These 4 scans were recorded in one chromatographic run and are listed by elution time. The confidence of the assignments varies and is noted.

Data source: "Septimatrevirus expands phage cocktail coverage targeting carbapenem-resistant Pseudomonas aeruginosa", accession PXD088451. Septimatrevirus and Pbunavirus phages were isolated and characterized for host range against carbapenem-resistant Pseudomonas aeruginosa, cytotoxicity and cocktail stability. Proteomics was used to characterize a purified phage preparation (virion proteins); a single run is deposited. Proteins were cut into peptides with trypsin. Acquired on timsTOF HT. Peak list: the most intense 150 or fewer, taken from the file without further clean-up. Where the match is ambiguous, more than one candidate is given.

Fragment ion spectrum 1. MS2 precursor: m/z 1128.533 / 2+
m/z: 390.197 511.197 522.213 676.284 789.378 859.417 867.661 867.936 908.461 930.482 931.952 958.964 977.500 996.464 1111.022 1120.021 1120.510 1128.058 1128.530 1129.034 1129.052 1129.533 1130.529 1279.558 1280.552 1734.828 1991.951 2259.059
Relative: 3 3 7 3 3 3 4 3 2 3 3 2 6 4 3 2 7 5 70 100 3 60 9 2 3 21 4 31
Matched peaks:
* 390.197 = y3
* 522.213 = b4
* 676.284 = b6
* 789.378 = b7
* 859.417 = y15-NH3^2
* 867.936 = y15^2
* 931.952 = y16^2
* 977.500 = y8
* 996.464 = y17^2
* 1120.021 = prec-NH3^2
* 1128.530 = prec^2
* 1129.034 = prec^2 iso1
* 1129.533 = prec^2 iso2
* 1279.558 = b11
* 1280.552 = b11 iso1
* 1734.828 = y15
* 1991.951 = y17
Proposed peptide: YTEQPGIW(+31.99)NGTPYEVVQDK
Conf.: very weak, 35%
Alternative assignments: none of these (moderate, 65%)
Neutral mass: 2255.051 Da

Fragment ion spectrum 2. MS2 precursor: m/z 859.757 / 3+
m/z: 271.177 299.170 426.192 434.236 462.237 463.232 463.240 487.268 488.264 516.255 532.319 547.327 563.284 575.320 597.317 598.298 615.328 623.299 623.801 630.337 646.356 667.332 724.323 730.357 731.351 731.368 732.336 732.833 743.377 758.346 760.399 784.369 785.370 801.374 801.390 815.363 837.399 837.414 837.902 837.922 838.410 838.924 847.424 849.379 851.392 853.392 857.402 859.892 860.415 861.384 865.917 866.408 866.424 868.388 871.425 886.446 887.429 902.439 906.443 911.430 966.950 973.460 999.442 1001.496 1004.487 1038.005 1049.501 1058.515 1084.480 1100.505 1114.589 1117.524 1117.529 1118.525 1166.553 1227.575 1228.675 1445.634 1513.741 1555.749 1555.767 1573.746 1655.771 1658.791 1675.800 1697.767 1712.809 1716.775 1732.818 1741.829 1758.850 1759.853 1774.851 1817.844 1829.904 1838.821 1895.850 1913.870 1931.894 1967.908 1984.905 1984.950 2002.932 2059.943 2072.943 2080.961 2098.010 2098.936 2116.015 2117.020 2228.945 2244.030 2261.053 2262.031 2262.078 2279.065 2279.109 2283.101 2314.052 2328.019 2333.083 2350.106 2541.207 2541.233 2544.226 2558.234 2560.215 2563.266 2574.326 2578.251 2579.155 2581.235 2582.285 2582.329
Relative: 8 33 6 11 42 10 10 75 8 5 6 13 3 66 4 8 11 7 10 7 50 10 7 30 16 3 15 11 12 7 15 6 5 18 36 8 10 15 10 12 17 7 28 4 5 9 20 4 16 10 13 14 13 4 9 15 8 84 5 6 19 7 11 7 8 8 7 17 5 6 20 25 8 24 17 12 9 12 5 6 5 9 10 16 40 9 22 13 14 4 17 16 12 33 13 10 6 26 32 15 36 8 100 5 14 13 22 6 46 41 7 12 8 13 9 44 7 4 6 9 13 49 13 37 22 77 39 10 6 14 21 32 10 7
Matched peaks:
* 271.177 = a3
* 299.170 = b3
* 462.237 = b4
* 463.240 = b4 iso1
* 487.268 = y4
* 547.327 = a5
* 575.320 = b5
* 598.298 = y5-NH3
* 615.328 = y5
* 623.299 = y11^2
* 623.801 = y11^2 iso1
* 646.356 = b6
* 730.357 = y6
* 732.336 = y12^2
* 732.833 = y12^2 iso1
* 743.377 = b7-NH3
* 760.399 = b7
* 784.369 = y7-NH3
* 785.370 = y7-NH3 iso1
* 801.390 = y7
* 837.399 = y14^2
* 837.902 = y14^2 iso1
* 838.410 = y14^2 iso2
* 847.424 = b8
* 857.402 = y15-NH3^2
* 865.917 = y15^2
* 866.424 = y15^2 iso1
* 886.446 = b9-H2O
* 887.429 = b9-NH3
* 902.439 = y8
* 1001.496 = b10
* 1049.501 = y19-H2O^2
* 1058.515 = y19^2
* 1100.505 = y10-NH3
* 1114.589 = b11
* 1117.529 = y10
* 1166.553 = y21-H2O^2
* 1227.575 = y11-H2O
* 1445.634 = y12-H2O
* 1655.771 = y14-H2O
* 1658.791 = b15-NH3
* 1675.800 = b15
* 1712.809 = y15-H2O
* 1758.850 = b16-H2O
* 1759.853 = b16-H2O iso1
* 1817.844 = y16
* 1829.904 = b17-H2O
* 1913.870 = y17-H2O
* 1931.894 = y17
* 1984.905 = y18-H2O
* 2002.932 = y18
* 2072.943 = b19-H2O
* 2098.010 = y19-H2O
* 2116.015 = y19
* 2117.020 = y19 iso1
* 2261.053 = y20-H2O
* 2262.031 = y20-NH3
* 2279.065 = y20
* 2333.083 = y21-NH3
* 2350.106 = y21
Proposed peptide: NLAYIANSGPLW(+31.99)QNTTADQPGWK
Conf.: strong, 90%
Explained intensity: 62%
Bonds covered: 17 of 22
From protein: Tail fiber protein (A0A6M4B7C7)
Protein positions: 480-502
Neutral mass: 2576.249 Da

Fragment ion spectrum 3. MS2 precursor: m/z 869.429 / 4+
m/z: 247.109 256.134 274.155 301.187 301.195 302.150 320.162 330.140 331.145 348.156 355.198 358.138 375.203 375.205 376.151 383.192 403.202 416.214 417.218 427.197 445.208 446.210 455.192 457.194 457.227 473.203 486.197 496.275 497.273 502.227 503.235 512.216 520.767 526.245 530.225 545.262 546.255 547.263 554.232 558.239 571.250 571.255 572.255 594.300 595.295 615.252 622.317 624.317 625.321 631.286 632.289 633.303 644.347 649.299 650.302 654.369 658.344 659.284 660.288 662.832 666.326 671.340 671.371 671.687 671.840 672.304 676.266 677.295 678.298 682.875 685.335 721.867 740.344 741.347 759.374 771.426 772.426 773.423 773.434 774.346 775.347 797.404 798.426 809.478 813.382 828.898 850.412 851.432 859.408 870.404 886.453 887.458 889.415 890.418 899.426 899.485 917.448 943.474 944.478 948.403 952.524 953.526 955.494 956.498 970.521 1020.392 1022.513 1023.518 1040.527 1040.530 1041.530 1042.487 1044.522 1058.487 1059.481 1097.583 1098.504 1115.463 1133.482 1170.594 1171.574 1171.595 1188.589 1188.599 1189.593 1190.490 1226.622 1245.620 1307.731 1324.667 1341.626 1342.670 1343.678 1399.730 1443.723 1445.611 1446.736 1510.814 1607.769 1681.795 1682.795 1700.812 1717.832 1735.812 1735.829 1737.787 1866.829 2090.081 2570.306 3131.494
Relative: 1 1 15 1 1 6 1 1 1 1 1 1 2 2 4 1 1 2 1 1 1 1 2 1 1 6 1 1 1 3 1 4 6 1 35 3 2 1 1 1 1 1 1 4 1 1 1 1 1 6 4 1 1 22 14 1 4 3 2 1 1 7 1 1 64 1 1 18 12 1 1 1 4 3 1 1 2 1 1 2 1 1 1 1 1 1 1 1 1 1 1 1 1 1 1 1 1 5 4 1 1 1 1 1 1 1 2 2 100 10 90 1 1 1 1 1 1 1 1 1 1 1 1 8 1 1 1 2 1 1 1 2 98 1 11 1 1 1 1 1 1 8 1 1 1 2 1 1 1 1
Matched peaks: no ion series assigned
Proposed peptide: no peptide assigned
Neutral mass: 3473.687 Da

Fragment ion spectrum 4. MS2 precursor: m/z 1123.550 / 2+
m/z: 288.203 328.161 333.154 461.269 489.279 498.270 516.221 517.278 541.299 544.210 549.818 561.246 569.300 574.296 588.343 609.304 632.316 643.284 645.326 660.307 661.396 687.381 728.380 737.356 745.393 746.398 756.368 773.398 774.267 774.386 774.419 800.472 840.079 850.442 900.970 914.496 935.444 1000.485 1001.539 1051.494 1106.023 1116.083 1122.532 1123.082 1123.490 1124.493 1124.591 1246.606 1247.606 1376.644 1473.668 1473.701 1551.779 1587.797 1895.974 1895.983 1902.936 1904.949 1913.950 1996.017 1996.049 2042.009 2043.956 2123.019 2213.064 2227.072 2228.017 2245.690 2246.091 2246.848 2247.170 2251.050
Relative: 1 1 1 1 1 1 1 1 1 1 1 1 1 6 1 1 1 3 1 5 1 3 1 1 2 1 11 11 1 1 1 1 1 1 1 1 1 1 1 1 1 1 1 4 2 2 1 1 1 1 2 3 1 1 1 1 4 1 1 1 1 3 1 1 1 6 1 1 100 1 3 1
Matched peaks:
* 288.203 = y2
* 328.161 = int(GGNV)
* 333.154 = b3
* 517.278 = y4
* 544.210 = b6-NH3
* 561.246 = b6
* 574.296 = y5
* 632.316 = a7
* 643.284 = b7-NH3
* 660.307 = b7
* 687.381 = y6
* 737.356 = y13^2
* 756.368 = b8-NH3
* 773.398 = b8
* 800.472 = y7
* 914.496 = y8
* 1001.539 = y9
* 1376.644 = y12
* 1473.701 = y13
* 1913.950 = y18
* 2042.009 = y19
* 2246.091 = prec
Proposed peptide: GFQGGNVLPEDMSNIIGNDLR
Conf.: strong, 90%
Explained intensity: 74%
Bonds covered: 13 of 20
Neutral mass: 2245.085 Da